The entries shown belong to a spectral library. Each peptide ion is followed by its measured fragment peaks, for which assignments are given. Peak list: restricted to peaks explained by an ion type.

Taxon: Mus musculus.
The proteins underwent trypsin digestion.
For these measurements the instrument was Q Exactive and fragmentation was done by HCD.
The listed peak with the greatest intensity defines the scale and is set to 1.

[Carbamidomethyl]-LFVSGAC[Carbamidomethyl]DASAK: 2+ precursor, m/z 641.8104
120.08: 0.16 "imm. F", 129.10: 0.09 "y1-H2O", 130.09: 0.08 "y1-NH3", 143.12: 1.00 "a1", 147.11: 0.14 "y1", 159.08: 0.02 "int AS"
171.11: 0.09 "b1", 201.12: 0.02 "y2-NH3", 218.15: 0.05 "y2", 276.06: 0.02 "int C[Carbamidomethyl]D", 290.19: 0.99 "a2", 305.18: 0.13 "y3"
318.18: 0.45 "b2", 376.22: 0.09 "y4", 417.25: 0.07 "b3", 491.24: 0.04 "y5", 633.29: 0.03 "prec-NH3 2+", 651.27: 0.03 "y6"
722.31: 0.03 "y7", 779.33: 0.15 "y8", 848.36: 0.03 "y9-H2O", 866.37: 0.41 "y9", 947.42: 0.05 "y10-H2O", 965.43: 0.41 "y10"
1112.51: 0.09 "y11"
Reliability: 85%